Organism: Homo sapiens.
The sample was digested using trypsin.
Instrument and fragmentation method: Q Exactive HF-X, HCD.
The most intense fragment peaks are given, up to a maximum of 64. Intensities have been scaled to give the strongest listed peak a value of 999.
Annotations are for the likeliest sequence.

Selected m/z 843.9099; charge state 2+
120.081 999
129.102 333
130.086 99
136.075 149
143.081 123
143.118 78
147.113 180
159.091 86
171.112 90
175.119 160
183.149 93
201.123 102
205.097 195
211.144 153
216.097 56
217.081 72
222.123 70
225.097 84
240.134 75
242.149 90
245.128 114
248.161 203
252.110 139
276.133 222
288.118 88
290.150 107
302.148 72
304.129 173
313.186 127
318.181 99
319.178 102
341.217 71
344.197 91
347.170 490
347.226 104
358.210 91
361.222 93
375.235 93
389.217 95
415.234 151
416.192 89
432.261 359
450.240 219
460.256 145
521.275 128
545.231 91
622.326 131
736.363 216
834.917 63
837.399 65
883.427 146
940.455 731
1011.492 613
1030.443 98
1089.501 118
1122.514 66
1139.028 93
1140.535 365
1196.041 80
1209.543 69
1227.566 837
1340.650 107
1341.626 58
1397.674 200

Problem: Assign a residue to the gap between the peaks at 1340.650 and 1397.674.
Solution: gap=57.024; residue=glycine (G); residue mass=57.021

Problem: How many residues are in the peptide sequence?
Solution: 17 amino acid residues.

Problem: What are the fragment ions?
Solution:
120.08	immonium F
129.10	y1-H2O
130.09	y1-NH3
143.08	b2
143.12	internal GL-CO
147.11	y1
171.11	internal GL
201.12	internal LS
205.10	internal FG
216.10	internal NT
217.08	internal SE
248.16	y2
276.13	internal AFG
288.12	internal SEA
290.15	b3
318.18	internal FGL
319.18	a4
347.17	b4
347.23	y3
389.22	internal AFGL
432.26	a5
450.24	y4
460.26	b5
521.28	y5
622.33	y6
736.36	y7
883.43	y8
940.46	y9
1011.49	y10
1140.54	y11
1227.57	y12
1340.65	y13
1397.67	y14

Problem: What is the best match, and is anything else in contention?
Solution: AAFGLSEAGFNTACVTK
Match probability: 99%

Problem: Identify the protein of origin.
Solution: Succinate dehydrogenase [ubiquinone] flavoprotein subunit, mitochondrial (SDHA, P31040), residues 76 to 92.

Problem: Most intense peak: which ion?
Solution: Assignment for m/z 120.081: immonium F, i.e. the immonium ion of phenylalanine.